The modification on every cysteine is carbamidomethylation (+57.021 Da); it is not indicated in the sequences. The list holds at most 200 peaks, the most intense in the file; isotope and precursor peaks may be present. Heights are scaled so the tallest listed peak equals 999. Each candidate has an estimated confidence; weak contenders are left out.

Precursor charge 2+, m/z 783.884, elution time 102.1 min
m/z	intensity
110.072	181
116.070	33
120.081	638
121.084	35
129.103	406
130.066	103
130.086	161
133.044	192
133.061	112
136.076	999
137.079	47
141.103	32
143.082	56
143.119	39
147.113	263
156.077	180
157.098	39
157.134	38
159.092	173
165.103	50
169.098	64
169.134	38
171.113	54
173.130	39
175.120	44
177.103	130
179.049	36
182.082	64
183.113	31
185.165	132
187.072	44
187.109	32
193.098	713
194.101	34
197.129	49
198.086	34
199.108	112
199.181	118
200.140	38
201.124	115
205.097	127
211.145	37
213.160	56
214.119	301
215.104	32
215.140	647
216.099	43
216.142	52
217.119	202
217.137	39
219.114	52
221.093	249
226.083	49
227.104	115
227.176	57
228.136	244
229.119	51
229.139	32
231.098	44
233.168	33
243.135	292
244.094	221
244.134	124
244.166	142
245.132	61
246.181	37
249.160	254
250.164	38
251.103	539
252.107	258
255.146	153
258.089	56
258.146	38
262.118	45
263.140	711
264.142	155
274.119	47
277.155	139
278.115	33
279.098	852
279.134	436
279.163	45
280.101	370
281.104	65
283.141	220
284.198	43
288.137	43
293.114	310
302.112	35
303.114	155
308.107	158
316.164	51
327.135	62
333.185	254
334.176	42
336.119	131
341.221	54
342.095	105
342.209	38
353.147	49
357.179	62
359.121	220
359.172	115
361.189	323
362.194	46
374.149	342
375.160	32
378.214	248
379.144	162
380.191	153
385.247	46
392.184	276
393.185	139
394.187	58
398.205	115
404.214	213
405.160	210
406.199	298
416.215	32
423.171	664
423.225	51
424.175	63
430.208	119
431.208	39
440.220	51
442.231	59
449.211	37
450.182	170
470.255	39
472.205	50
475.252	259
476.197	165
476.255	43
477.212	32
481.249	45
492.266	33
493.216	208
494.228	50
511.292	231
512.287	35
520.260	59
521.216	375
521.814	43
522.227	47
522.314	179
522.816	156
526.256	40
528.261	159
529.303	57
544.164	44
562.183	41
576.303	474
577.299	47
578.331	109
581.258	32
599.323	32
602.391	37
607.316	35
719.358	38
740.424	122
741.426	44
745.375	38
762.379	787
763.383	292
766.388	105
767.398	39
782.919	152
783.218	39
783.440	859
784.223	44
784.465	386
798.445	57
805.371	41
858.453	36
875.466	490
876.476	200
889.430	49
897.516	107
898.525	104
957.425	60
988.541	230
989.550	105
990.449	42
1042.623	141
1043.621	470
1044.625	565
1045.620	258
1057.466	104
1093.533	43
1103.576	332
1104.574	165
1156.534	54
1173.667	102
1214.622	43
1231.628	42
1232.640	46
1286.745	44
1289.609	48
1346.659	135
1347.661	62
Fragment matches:
129.103	y1-H2O
130.086	y1-NH3
136.076	imm. Y
137.079	imm. Y iso1
147.113	y1
159.092	imm. W
193.098	a2
194.101	a2 iso1
221.093	b2
258.146	y2-H2O
336.119	b3
357.179	int(QDL)
359.121	int(DQD)
359.172	int(WTA)
404.214	y4
430.208	int(WTAA)
431.208	int(WTAA) iso1
472.205	int(DQDL)
475.252	y5
476.255	y5 iso1
562.183	b5-NH3
576.303	y6
607.316	y11-H2O(2+)
762.379	y7
763.383	y7 iso1
805.371	b7
875.466	y8
876.476	y8 iso1
988.541	y9
989.550	y9 iso1
1103.576	y10
1104.574	y10 iso1
1231.628	y11
1232.640	y11 iso1
1346.659	y12
1347.661	y12 iso1
Peptide call: GYDQDLLWTAAGEK
Confidence in the match: confident
Modified residues: none; Elemental formula: C70H103N17O24; Explained intensity: 26%; Backbone bonds with an ion: 10 of 13; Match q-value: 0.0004; Organism: Nematostella vectensis; Observed mass: 1565.753 Da; Termini: one end was not made by the enzyme; Residues whose order the peaks leave open: G1-Y2, A11-E13

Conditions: Material from Nematostella vectensis was analysed. Sample conditions: material: whole polyps (3 females pooled); strain: North Carolina population; treatment: control (20 °C, normal conditions). The sample was digested using trypsin. Tandem mass spectra were obtained on Q Exactive by means of HCD fragmentation.